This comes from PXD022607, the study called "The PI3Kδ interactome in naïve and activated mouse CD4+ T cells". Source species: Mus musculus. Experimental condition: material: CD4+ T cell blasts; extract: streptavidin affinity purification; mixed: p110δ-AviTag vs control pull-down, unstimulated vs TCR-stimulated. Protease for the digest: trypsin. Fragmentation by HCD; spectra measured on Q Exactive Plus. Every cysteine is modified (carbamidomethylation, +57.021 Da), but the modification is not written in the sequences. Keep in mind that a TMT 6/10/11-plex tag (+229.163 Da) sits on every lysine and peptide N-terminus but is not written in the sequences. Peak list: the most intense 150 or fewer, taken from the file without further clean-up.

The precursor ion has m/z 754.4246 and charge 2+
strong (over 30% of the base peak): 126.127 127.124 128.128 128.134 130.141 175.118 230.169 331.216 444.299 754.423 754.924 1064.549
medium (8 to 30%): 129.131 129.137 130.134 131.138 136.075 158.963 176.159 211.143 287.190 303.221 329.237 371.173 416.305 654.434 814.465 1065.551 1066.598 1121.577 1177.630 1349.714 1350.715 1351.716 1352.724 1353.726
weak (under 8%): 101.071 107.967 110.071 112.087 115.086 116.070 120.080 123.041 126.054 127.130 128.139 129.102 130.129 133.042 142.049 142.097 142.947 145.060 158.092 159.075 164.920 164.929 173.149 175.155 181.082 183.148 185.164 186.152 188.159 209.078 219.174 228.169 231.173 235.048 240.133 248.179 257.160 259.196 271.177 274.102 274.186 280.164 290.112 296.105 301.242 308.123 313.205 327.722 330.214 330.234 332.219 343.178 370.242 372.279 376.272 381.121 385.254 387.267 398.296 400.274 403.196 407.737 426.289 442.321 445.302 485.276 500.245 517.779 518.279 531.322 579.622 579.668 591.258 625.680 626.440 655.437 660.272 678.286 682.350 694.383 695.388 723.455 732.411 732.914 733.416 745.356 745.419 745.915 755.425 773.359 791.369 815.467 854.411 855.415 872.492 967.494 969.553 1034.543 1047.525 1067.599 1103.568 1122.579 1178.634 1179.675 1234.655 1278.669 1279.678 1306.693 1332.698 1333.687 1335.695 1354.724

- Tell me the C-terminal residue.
  Residue: arginine (R).

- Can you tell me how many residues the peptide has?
  Number of residues: 11.

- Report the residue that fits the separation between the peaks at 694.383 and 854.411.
  The gap is 160.028, which matches cysteine (C) with carbamidomethylation, residue mass 160.031.

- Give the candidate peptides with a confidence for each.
  TLPLCYGSIVR, confident, 99%

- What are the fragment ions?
  - parent++, 754.423
- parent++ isotope, 754.924
- b1, 331.216
- tag ion, 230.169
- reporter, 128.134
- b2, 444.299
- y9, 1064.549
- y1, 175.118
- reporter, 126.127
- reporter, 127.124
- reporter, 128.128
- reporter, 130.141
- reporter, 129.137
- reporter, 131.138
- reporter, 130.134
- reporter, 129.131
- y9 isotope, 1065.551
- immonium Y, 136.075
- a1, 303.221
- a2, 416.305
- y10, 1177.630
- int. PLC, 371.173
- b4, 654.434
- b5, 814.465
- b8, 1121.577
- int. LP, 211.143
- int. LP-CO, 183.148
- y10 isotope, 1178.634
- y2-NH3, 257.160
- parent++ 2nd isotope, 755.425
- y6, 694.383
- y1-NH3, 158.092
- y7, 854.411
- immonium C(cam), 133.042
- parent-H2O++, 745.419
- b2 isotope, 445.302
- b5 isotope, 815.467
- b8 isotope, 1122.579
- y9-NH3, 1047.525
- b1 isotope, 332.219
- a4, 626.440
- b2-H2O, 426.289
- tag ion isotope, 231.173
- y2, 274.186
- parent-H2O++ isotope, 745.915
- y8, 967.494
- immonium R-NH3, 112.087
- y7 isotope, 855.415
- b8-H2O, 1103.568
- b9, 1234.655
- b7, 1034.543
- b4 isotope, 655.437
- int. PLCYGS, 678.286
- reporter, 128.139
- reporter, 127.130
- int. CYG, 381.121
- y5, 531.322
- int. PLCYG, 591.258
- int. YGS-H2O, 290.112
- y3-NH3, 370.242
- y6 isotope, 695.388
- y3, 387.267
- int. YGS, 308.123
- int. GS, 145.060
- reporter, 130.129

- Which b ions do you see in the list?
  b1, b2, b4, b5, b7, b8 and b9.

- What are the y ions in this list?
  y1, y2, y3, y5, y6, y7, y8, y9 and y10.